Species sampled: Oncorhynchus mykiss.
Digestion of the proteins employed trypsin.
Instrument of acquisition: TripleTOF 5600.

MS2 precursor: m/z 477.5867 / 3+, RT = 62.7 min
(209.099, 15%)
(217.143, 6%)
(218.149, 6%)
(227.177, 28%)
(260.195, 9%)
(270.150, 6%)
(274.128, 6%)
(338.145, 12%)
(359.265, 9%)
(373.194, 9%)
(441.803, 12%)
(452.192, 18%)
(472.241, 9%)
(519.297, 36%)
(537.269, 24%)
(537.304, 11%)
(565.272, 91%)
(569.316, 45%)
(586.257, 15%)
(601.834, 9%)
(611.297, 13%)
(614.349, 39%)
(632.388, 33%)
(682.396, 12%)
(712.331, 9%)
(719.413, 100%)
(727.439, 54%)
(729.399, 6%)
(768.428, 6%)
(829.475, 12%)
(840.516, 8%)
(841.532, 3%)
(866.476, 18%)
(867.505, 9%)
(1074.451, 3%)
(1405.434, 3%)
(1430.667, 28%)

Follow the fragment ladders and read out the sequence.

The precursor, m/z 477.5867 with charge state 3+, has neutral mass 1429.738 Da.

y ions read from the C-terminal end; the starting point is water plus a proton (19.018):
y2 260.195: +241.177 = a gap that fits K + L/I (order open)
y3 359.265: +99.070 = V
y4 519.297: +160.032 = C(+57.02)
y5 632.388: +113.091 = L/I
y6 719.413: +87.025 = S
y7 866.476: +147.063 = F
Spacing between the final y ion and MH+: 564.27 = a gap of unknown composition

Here is the b series, read from the N-terminus and starting from a proton (1.007):
b(n) 338.145: +337.138 = a gap of unknown composition
b(n) 452.192: +114.047 = a mass that would fit N, or G + G
b(n) 565.272: +113.080 = L/I
b(n) 712.331: +147.059 = F

Reading, N- to C-terminus: {337.138}{114.047}LFSLC(+57.02)V{241.177} (unresolved stretches are given as masses). Mass does not tell L from I, so L stands for either.

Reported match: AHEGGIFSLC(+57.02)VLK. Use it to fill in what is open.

337.138: AHE, 337.139 by calculation
114.047: GG, 114.043 by calculation
241.177: LK, 241.179 by calculation
The whole peptide comes to 1429.739 Da, against 1429.738 measured.

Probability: 99%
Ion assignments: 719.413 = y6 | 565.272 = b6 | 519.297 = y4 | 632.388 = y5 | 452.192 = b5 | 866.476 = y7 | 338.145 = b3 | 260.195 = y2 | 359.265 = y3 | 712.331 = b7